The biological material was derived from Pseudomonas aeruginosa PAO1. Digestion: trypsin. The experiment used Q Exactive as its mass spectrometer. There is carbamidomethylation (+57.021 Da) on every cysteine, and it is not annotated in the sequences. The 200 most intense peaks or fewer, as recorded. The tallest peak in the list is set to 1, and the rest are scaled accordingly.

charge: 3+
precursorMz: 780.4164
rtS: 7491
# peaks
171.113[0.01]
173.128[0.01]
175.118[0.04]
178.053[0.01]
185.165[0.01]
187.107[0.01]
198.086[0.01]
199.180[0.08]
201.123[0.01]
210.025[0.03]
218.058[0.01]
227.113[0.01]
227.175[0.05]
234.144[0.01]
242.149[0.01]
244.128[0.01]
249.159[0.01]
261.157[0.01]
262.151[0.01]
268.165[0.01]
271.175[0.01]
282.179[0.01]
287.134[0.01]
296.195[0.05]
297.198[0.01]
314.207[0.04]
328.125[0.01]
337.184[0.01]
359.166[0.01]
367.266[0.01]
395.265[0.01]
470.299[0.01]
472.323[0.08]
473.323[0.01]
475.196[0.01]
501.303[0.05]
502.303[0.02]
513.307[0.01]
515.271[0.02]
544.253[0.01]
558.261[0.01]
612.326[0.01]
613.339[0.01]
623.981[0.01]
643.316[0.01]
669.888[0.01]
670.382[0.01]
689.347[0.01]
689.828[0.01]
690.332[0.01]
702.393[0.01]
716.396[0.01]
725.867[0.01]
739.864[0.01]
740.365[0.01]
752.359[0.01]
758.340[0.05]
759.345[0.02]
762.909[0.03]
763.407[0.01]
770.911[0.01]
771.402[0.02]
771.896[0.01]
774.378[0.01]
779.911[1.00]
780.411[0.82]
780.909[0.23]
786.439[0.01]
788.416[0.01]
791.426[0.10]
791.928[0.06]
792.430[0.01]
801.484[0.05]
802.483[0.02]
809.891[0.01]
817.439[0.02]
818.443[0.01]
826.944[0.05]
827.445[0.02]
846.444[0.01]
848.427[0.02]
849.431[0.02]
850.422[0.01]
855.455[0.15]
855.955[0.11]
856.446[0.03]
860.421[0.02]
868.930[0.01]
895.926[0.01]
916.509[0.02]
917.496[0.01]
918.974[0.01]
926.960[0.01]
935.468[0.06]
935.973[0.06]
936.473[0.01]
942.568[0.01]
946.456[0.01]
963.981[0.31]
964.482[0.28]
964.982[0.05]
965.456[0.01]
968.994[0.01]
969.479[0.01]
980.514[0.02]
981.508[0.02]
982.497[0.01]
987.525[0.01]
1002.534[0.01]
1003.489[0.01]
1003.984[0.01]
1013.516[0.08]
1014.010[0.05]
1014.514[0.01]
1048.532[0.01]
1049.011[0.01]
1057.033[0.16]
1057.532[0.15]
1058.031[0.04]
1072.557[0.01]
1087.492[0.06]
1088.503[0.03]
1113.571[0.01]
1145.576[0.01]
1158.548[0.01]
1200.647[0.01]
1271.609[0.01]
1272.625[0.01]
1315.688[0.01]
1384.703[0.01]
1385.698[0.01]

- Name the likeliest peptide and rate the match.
  LLSVGCGAGGELAELAGLRPGWR (confidence 0.99)

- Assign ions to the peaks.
  internal-GL 171.113, internal-LS-CO 173.128, y1 175.118, internal-SV 187.107, a2 199.180, internal-LS 201.123, internal-GC 218.058, b2 227.175, internal-LAG 242.149, internal-SVG 244.128, b3-H2O 296.195, b3-H2O isotope 297.198, b3 314.207, b4-H2O 395.265, b5 470.299, y9++ 513.307, y4 515.271, y11++ 613.339, y12++ 669.888, y14++ 762.909, y14++ isotope 763.407, precursor+++ 780.411, y15++ 791.426, y15++ isotope 791.928, y15++ 2nd isotope 792.430, y16++ 826.944, y16++ isotope 827.445, y17-H2O++ 846.444, y17++ 855.455, y17++ isotope 855.955, y18-NH3++ 926.960, y18++ 935.468, y18++ isotope 935.973, y18++ 2nd isotope 936.473, y19++ 963.981, y19++ isotope 964.482, y19++ 2nd isotope 964.982, y20++ 1013.516, y20++ isotope 1014.010, y20++ 2nd isotope 1014.514, y21++ 1057.033, y21++ isotope 1057.532, y21++ 2nd isotope 1058.031, y22++ 1113.571

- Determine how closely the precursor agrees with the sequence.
  With a calculated m/z of 780.4145, the error comes to +2.5 ppm.

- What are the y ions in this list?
  y1, y4, y9, y11, y12, y14, y15, y16, y17, y18, y19, y20, y21 and y22.

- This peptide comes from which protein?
  Methyltransferase domain-containing protein (PA2034, Q9I281), residues 44 to 66.